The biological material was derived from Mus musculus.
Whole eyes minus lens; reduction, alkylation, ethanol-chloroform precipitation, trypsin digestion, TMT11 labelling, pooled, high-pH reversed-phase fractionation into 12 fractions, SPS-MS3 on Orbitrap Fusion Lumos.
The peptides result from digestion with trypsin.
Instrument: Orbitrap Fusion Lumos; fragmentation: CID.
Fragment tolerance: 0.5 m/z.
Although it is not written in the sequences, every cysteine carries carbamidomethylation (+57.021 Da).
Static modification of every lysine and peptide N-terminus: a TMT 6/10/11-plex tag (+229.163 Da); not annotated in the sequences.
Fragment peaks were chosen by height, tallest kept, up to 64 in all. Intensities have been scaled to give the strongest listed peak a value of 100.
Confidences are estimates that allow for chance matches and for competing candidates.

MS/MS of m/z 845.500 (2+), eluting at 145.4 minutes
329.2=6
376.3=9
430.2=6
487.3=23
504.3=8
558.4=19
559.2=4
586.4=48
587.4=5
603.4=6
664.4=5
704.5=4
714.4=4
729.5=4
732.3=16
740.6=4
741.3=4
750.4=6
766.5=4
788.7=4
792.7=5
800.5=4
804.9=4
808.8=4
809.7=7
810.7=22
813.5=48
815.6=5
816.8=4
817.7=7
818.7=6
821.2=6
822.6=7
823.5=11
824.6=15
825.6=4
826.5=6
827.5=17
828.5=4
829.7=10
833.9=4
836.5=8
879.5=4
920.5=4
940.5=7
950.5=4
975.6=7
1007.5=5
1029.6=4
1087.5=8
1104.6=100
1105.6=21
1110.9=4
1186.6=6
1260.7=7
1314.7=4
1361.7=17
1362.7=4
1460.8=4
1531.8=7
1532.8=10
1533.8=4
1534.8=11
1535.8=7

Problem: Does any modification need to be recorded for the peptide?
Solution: No, none to report.

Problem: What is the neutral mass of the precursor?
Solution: The calculation (m/z − 1.00728) × 2 returns 1688.985 Da.

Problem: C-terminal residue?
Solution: Lysine, i.e. K.

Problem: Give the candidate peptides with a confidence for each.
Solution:
1. VTGVPGAEFVQK [near certain, 99%]

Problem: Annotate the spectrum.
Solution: 329.2 = b1, 376.3 = y1, 430.2 = b2, 487.3 = b3, 504.3 = y2, 558.4 = a4, 586.4 = b4, 587.4 = b4 iso1, 603.4 = y3, 732.3 = y4-H2O, 740.6 = b6, 750.4 = y4, 836.5 = precursor-H2O++, 879.5 = y5, 940.5 = b8, 950.5 = y6, 1007.5 = y7, 1104.6 = y8, 1105.6 = y8 iso1, 1260.7 = y10, 1314.7 = b11, 1361.7 = y11, 1362.7 = y11 iso1

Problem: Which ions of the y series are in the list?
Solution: y1, y2, y3, y4, y5, y6, y7, y8, y10 and y11.